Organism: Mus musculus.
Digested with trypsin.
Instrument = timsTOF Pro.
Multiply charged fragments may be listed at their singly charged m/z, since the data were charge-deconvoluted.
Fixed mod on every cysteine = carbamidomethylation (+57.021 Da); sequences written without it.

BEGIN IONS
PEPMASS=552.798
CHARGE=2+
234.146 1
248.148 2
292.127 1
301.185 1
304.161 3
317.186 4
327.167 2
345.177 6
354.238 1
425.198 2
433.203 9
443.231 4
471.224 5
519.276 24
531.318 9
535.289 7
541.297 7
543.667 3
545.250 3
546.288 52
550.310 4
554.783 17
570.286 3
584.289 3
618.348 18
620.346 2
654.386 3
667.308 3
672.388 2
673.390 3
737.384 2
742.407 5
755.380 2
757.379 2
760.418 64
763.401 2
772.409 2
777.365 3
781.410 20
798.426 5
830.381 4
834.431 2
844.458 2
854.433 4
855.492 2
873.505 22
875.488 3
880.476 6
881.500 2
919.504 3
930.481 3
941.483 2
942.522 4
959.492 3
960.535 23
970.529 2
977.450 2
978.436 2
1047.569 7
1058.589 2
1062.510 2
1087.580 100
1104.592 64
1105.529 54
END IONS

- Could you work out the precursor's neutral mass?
  Using (m/z − 1.00728) × 2, the mass is 1103.581 Da.

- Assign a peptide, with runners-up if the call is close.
  GSSLK(+86.04)IEER
Confidence: good

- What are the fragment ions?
  y2+ = 304.161, b4-H2O+ = 327.167, b4+ = 345.177, y3+ = 433.203, b5-H2O+ = 541.297, y4+ = 546.288, b6-H2O+ = 654.386, b6+ = 672.388, y5-H2O+ = 742.407, y5+ = 760.418, y6-H2O+ = 855.492, y6+ = 873.505, b8+ = 930.481, y7-H2O+ = 942.522, y7+ = 960.535, y8+ = 1047.569, parent+ = 1104.592

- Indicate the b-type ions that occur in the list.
  b4, b6 and b8.

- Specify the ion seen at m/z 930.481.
  What appears at m/z 930.481 is b8+, namely the first 8 residues (GSSLKIEE), charge 1+.